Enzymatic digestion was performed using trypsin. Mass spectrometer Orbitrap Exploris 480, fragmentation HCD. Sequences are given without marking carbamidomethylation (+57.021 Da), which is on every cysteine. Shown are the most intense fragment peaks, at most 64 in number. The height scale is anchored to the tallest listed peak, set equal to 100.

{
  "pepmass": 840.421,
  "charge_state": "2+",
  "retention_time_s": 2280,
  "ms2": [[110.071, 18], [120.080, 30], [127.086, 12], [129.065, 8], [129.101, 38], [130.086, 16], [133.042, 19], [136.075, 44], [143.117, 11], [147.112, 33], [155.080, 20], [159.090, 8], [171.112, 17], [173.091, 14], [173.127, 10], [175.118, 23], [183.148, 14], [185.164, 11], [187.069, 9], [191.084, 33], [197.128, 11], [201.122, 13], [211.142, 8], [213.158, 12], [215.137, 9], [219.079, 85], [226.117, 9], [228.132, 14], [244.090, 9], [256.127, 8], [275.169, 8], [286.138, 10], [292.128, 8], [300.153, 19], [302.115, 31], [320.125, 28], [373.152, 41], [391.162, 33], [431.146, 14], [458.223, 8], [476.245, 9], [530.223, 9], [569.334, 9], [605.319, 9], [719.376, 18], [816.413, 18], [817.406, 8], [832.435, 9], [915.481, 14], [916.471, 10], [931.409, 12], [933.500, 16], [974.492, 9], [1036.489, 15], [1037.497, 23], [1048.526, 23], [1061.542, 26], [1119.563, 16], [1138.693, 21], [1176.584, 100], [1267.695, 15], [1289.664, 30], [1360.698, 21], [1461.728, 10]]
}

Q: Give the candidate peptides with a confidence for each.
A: M(+15.99)ATAIGADTINMDLVK
Probability: 99%

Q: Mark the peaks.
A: 147.112 [y(1)], 719.376 [y(6)], 933.500 [y(8)], 1048.526 [y(9)], 1119.563 [y(10)], 1176.584 [y(11)], 1289.664 [y(12)], 1360.698 [y(13)], 219.079 [b(2)], 320.125 [b(3)], 391.162 [b(4)], 129.101 [y(1)-H2O], 130.086 [y(1)-NH3], 916.471 [y(8)-NH3], 155.080 [b(2)-CH4SO], 256.127 [b(3)-CH4SO], 302.115 [b(3)-H2O], 373.152 [b(4)-H2O], 191.084 [a(2)], 292.128 [a(3)], 129.065 [int(GA)], 143.117 [int(IG-CO)], 171.112 [int(IG)], 173.091 [int(AT)], 185.164 [int(LV-CO)], 187.069 [int(AD)], 197.128 [int(TI-H2O)], 213.158 [int(LV)], 215.137 [int(TI)], 228.132 [int(IN)], 244.090 [int(GAD)]